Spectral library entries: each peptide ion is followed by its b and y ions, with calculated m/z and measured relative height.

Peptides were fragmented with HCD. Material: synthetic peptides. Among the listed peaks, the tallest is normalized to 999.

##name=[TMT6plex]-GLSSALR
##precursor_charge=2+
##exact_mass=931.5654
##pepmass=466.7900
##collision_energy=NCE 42
No.	m/z	Rel. Int.	assignment
1	175.119	999	y1
2	287.192	160	b1
3	288.203	50	y2
4	359.240	50	y3
5	400.276	180	b2
6	446.272	60	y4
7	487.308	220	b3
8	533.304	90	y5
9	574.340	689	b4
10	645.377	549	b5
11	646.388	150	y6
//

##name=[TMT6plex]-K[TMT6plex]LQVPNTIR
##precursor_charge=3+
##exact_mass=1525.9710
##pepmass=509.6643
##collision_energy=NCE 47
No.	m/z	Rel. Int.	assignment
1	175.119	789	y1
2	288.203	110	y2
3	294.218	350	b1^2
4	350.760	340	b2^2
5	389.251	60	y3
6	414.789	999	b3^2
7	464.323	220	b4^2
8	503.294	50	y4
9	512.850	10	b5^2
10	569.871	50	b6^2
11	587.428	90	b1
12	600.346	200	y5
13	699.415	40	y6
14	827.473	30	y7
15	828.571	60	b3
16	927.639	20	b4
17	940.557	50	y8
//

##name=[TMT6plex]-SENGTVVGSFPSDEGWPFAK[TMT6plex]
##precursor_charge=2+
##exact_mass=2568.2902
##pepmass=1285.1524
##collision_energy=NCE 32
No.	m/z	Rel. Int.	assignment
1	317.202	60	b1
2	376.276	290	y1
3	446.245	100	b2
4	447.313	180	y2
5	560.288	90	b3
6	617.309	40	b4
7	691.434	999	y4
8	718.357	170	b5
9	817.425	400	b6
10	877.513	70	y5
11	916.494	380	b7
12	934.535	130	y6
13	973.515	130	b8
14	1060.547	170	b9
15	1063.577	150	y7
16	1207.616	200	b10
17	1362.689	210	y10
18	1509.758	30	y11
19	1653.811	50	y13
//

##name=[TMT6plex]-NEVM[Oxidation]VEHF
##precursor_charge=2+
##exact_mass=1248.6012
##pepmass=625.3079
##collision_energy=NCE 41
No.	m/z	Rel. Int.	assignment
1	166.086	20	y1
2	303.145	470	y2
3	344.213	160	b1
4	432.188	40	y3
5	473.256	909	b2
6	531.256	20	y4
7	572.324	999	b3
8	719.360	470	b4
9	818.428	130	b5
10	947.471	90	b6
//

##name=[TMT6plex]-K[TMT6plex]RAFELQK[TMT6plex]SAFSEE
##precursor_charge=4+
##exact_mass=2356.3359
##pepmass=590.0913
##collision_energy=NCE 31
No.	m/z	Rel. Int.	assignment
1	148.060	238	y1
2	277.103	48	y2
3	364.135	95	y3
4	364.231	24	b5^3
5	511.203	48	y4
6	563.697	143	b8^3
7	592.708	143	b9^3
8	616.387	714	b10^3
9	665.410	999	b11^3
10	666.414	166	b7^2
11	694.421	785	b12^3
12	737.435	880	b13^3
//

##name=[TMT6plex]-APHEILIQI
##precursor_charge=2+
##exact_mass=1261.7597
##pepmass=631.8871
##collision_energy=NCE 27
No.	m/z	Rel. Int.	assignment
1	260.160	170	y2
2	301.207	10	b1
3	332.684	150	b4^2
4	373.245	70	y3
5	389.226	450	b5^2
6	445.768	999	b6^2
7	486.329	20	y4
8	502.311	340	b7^2
9	535.319	30	b3
10	566.340	400	b8^2
11	664.362	50	b4
12	777.446	100	b5
13	890.530	170	b6
14	1003.614	200	b7
//

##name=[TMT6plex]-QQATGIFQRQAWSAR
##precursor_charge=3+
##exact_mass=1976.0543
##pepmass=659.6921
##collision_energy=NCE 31
No.	m/z	Rel. Int.	assignment
1	120.081	20	imm. F
2	175.119	50	y1
3	358.229	20	b1
4	486.287	10	b2
5	590.305	10	y5
6	630.357	20	b9^2
7	660.352	999	y11^2
8	715.394	40	b5
9	718.363	20	y6
10	729.904	20	b11^2
11	746.394	20	y13^2
12	810.424	30	y14^2
13	822.944	20	b12^2
14	828.478	50	b6
15	866.460	30	b13^2
16	874.464	20	y7
17	901.979	40	b14^2
//